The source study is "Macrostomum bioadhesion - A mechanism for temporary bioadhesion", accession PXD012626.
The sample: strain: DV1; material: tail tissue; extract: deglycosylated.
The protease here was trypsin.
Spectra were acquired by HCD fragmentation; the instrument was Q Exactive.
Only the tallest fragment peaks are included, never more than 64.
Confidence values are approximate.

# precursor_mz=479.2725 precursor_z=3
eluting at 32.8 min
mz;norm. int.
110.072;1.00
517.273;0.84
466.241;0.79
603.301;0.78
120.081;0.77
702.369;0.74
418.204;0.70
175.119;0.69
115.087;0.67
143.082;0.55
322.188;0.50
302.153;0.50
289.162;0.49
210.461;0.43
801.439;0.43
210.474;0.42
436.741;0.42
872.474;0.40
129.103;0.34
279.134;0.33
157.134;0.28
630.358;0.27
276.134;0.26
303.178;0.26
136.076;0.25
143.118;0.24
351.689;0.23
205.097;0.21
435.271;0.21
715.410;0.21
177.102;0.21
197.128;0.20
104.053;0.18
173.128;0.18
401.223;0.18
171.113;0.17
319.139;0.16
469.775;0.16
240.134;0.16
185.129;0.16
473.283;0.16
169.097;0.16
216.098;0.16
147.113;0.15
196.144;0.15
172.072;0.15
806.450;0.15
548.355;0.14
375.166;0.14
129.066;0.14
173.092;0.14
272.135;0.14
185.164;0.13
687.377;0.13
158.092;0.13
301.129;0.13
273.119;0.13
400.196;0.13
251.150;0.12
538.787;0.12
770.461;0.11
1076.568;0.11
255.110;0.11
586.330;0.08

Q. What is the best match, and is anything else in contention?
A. LAHIINSGLVENR (very high, 99%)

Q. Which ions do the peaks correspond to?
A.
mz,ion
110.072,H immonium
157.134,a2
158.092,y1-NH3
175.119,y1
185.129,b2
272.135,y2-NH3
289.162,y2
322.188,b3
400.196,y3-H2O
418.204,y3
435.271,b4
517.273,y4
548.355,b5
630.358,y5
687.377,y6
806.450,b8

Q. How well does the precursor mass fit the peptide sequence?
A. We calculate m/z 479.2720, so the error is +0.9 ppm.

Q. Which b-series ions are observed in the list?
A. b2, b3, b4, b5 and b8.

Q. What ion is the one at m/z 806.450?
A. m/z 806.450, ion b8, the first 8 residues (LAHIINSG), charge 1+.